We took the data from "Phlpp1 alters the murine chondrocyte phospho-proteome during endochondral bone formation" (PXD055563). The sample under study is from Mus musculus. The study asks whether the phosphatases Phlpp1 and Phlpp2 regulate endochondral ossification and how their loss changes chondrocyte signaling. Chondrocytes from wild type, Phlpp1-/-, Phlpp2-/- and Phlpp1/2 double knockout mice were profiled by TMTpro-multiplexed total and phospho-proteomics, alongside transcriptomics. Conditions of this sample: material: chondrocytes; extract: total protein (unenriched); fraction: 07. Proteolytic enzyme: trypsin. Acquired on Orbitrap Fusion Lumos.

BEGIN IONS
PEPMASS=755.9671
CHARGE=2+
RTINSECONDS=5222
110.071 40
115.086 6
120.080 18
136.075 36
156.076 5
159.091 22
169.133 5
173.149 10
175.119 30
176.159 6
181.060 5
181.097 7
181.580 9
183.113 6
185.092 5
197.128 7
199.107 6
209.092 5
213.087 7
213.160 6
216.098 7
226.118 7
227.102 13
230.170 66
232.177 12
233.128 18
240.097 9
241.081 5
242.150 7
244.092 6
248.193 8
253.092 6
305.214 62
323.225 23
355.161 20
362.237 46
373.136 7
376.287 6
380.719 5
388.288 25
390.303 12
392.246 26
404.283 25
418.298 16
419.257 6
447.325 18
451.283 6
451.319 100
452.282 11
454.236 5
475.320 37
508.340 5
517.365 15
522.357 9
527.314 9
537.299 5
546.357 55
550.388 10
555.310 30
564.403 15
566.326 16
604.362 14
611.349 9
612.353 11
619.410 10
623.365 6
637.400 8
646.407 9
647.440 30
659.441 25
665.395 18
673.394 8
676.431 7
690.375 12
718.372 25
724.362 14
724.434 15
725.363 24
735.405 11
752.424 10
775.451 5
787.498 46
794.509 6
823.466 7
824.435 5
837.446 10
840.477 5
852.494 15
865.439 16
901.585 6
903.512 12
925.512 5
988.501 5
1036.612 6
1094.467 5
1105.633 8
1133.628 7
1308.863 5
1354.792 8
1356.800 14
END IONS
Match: [TMTpro]-GIALQLC[Carbamidomethyl]K[TMTpro]
Posterior probability: 99%
Precursor error: -0.1 ppm | Explained intensity: 29% | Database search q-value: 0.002 | Source protein: Dehydrogenase/reductase SDR family member 1 (Dhrs1, Q99L04) | Precursor neutral mass: 1509.920 Da
Peak assignments: 305.214 -> cleaved tag; 362.237 -> b1; 447.325 -> a2; 451.319 -> y1; 475.320 -> b2; 546.357 -> b3; 611.349 -> y2; 659.441 -> b4; 724.434 -> y3; 787.498 -> b5; 852.494 -> y4; 1036.612 -> y6
Further peaks fit a co-eluting peptide: [TMTpro]-FNVSATPEQYVPYSTTR (3+), giving 175.119 -> y1; 566.326 -> b2; 665.395 -> b3; 724.362 -> y6; 752.424 -> b4; 823.466 -> b5